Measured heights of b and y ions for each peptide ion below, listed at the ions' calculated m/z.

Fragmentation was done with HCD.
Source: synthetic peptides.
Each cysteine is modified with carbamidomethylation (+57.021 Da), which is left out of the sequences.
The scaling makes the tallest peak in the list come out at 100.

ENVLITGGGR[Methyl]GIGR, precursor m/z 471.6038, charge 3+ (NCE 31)
175.119	3	y1
244.093	18	b2
343.161	7	b3
343.706	2	y7 2+
372.217	13	y8 2+
402.246	3	y4
422.741	72	y9 2+
456.245	1	b4
479.283	100	y10 2+
535.825	91	y11 2+
585.359	30	y12 2+
642.381	4	y13 2+
844.475	1	y9

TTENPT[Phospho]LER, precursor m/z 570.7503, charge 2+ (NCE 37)
175.119	46	y1
203.103	100	b2
304.162	50	y2
332.145	9	b3
348.160	37	y5 2+
417.246	41	y3
695.312	22	y5
809.355	8	y6
938.398	9	y7
1039.446	8	y8

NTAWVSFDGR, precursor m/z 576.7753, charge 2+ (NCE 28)
175.119	2	y1
216.098	75	b2
232.140	21	y2
287.135	28	b3
347.167	3	y3
433.711	3	y7 2+
473.214	15	b4
494.236	11	y4
572.283	6	b5
581.268	74	y5
680.336	83	y6
866.416	100	y7
937.453	63	y8
1038.500	2	y9

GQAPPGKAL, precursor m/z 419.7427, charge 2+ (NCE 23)
132.102	2	y1
186.087	59	b2
203.139	2	y2
257.124	35	b3
291.684	21	y6 2+
327.203	8	y7 2+
485.308	16	y5
582.361	100	y6
653.398	38	y7
707.383	3	b8

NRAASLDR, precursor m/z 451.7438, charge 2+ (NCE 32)
175.119	100	y1
207.116	5	b4 2+
271.151	13	b2
403.230	6	y3
413.226	9	b4
490.262	16	y4
500.258	17	b5
561.299	23	y5
613.342	20	b6
632.336	48	y6
728.369	87	b7

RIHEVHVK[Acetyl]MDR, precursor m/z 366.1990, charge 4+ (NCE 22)
175.119	53	y1
204.129	57	b3 2+
258.145	20	b6 3+
268.651	8	b4 2+
270.192	24	b2
290.146	17	y2
296.150	9	y4 2+
345.684	80	y5 2+
347.870	55	b8 3+
386.714	100	b6 2+
398.201	20	y9 3+
407.251	20	b3
414.213	34	y6 2+
421.186	97	y3
429.892	9	b10 3+
463.747	34	y7 2+
521.301	20	b8 2+
528.269	72	y8 2+
536.294	10	b4
591.292	75	y4
635.362	63	b5
690.360	27	y5

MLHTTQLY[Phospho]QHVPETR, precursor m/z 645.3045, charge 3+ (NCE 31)
175.119	8	y1
276.167	24	y2
369.698	3	y6 2+
382.191	20	b3
483.238	3	b4
502.262	100	y4
555.242	4	y8 2+
601.330	22	y5
611.784	7	y9 2+
667.292	21	b10 2+
716.826	7	b11 2+
726.338	15	y11 2+
738.389	14	y6
776.861	25	y12 2+
825.429	3	b7
845.391	17	y13 2+
866.448	8	y7
1109.478	4	y8
1196.517	3	b9
1222.562	2	y9

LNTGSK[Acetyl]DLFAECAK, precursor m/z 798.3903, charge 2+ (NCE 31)
147.113	13	y1
218.150	19	y2
228.134	65	b2
329.182	13	b3
378.181	62	y3
386.203	2	b4
473.235	1	b5
507.223	43	y4
562.276	5	y9 2+
578.260	87	y5
605.792	4	y10 2+
634.303	4	y11 2+
643.341	2	b6
684.827	13	y12 2+
725.329	88	y6
758.368	4	b7
838.413	60	y7
953.440	100	y8
1123.545	41	y9
1210.577	30	y10
1267.599	65	y11
1368.646	42	y12
1482.689	4	y13